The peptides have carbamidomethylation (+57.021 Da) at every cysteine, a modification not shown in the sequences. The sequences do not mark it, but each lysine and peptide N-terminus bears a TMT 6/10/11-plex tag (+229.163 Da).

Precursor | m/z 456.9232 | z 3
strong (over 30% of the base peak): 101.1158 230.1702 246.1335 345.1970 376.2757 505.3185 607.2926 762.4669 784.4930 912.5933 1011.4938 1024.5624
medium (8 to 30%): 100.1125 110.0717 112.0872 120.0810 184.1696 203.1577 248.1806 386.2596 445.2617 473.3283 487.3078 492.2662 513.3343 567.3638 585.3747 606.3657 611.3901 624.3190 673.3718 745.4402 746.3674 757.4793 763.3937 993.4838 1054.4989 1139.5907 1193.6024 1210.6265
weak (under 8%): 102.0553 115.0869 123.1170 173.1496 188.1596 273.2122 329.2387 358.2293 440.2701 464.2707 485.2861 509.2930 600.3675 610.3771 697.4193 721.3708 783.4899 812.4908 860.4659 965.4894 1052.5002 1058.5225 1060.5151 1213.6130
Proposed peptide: DFDRTEK
P(correct): 99%
Mods: only the fixed ones
Elemental formula: C54[13C]8H99N13[15N]2O19
Theoretical neutral mass: 1367.7451 Da
Explained intensity: 45%
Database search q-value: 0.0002
Precursor neutral mass: 1367.748 Da
Assignments:
  102.06 Imm-E
  112.09 Imm-R-17
  120.08 Imm-F
  230.17 cleaved tag
  345.20 b1
  376.28 y1
  464.27 a2
  487.31 y2-18
  492.27 b2
  505.32 y2
  606.37 y3
  607.29 b3
  745.44 y4-17
  746.37 b4-17
  762.47 y4
  763.39 b4
  860.47 y5-17
  965.49 a6
  993.48 b6
  1024.56 y6

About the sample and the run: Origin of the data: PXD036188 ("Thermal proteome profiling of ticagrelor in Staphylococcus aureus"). Origin (species): Staphylococcus aureus. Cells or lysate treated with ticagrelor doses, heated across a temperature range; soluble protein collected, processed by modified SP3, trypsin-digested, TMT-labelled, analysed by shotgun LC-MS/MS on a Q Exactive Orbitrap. Sample conditions: tmt mix: ticagrelor doses and temperatures (2D thermal proteome profiling). The peptides come from proteins digested with trypsin. Measured on Q Exactive.